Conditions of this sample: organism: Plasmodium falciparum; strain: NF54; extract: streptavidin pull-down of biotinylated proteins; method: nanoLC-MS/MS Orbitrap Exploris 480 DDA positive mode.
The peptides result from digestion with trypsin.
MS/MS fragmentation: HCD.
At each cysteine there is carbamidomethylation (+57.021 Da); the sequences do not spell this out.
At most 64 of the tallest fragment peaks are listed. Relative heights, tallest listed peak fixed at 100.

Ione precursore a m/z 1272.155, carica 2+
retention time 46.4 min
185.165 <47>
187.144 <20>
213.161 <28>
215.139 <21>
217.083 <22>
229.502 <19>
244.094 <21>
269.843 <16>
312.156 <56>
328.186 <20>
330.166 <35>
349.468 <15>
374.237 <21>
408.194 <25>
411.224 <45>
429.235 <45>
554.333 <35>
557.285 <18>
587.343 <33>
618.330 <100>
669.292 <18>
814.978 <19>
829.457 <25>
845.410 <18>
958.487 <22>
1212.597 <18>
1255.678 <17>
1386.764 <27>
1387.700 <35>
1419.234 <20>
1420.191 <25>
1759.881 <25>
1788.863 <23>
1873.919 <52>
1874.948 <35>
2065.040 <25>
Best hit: LTVNEINCNVDTVLEEINVNLK
Est. probability: 0.90
Modifications: only the fixed ones
Elemental formula: C108H183N29O39S
Calculated monoisotopic mass: 2542.2949 Da
Matched intensity: 32%
Neutral mass: 2542.295 Da
Order not fixed by the main ion series: L1-T2, V3-E5, C8-V10, D11-E15, E16-I17, N18-V19, N20-K22
Peak labels: 374.237 y3; 587.343 y5; 829.457 y7; 1386.764 y12; 1759.881 y15; 1873.919 y16; 215.139 b2; 557.285 b5; 411.224 b4-NH3; 187.144 a2; 429.235 internal DTVL